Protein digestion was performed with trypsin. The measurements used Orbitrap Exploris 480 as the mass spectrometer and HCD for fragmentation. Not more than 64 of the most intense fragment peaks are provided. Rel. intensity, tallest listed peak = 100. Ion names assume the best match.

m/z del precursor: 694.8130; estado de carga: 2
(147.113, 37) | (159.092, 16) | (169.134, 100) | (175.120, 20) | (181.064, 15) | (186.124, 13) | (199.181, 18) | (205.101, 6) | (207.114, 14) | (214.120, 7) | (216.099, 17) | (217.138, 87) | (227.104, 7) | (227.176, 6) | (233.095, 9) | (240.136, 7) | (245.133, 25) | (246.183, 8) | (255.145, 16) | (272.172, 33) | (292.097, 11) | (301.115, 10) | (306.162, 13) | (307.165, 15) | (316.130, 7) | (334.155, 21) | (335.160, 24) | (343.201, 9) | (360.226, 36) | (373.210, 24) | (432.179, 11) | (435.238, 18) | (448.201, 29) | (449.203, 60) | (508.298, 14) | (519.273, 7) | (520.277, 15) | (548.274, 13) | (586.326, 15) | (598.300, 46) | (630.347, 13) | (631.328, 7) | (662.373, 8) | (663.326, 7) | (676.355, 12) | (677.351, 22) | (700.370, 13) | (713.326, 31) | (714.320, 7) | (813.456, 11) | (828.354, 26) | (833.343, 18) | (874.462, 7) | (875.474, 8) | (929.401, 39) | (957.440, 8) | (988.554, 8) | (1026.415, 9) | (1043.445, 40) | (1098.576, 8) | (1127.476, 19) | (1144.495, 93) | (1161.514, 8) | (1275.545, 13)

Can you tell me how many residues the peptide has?
Residue count: 11.

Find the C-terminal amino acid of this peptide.
Arginine (R).

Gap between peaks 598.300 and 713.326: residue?
The interval measures 115.026 and matches aspartate (D), residue mass 115.027.

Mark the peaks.
175.12: y1 +R; 272.17: y2 +P; 435.24: y3 +Y; 598.30: y4 +Y; 713.33: y5 +D; 828.35: y6 +D; 929.40: y7 +T; 1043.45: y8 +N; 1144.50: y9 +T; 1275.55: y10 +M; 245.13: b2 +LM; 255.15: y2-NH3; 1026.42: y8-NH3; 1127.48: y9-NH3; 217.14: a2

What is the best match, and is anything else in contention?
LMTNTDDYYPR, high

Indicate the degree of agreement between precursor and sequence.
Expected m/z 694.8112; deviation +2.6 ppm.

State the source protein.
UDP-glucuronosyltransferase (UGT2, B5AU20), residues 90 to 100; it is shared, with other genes numbering 1.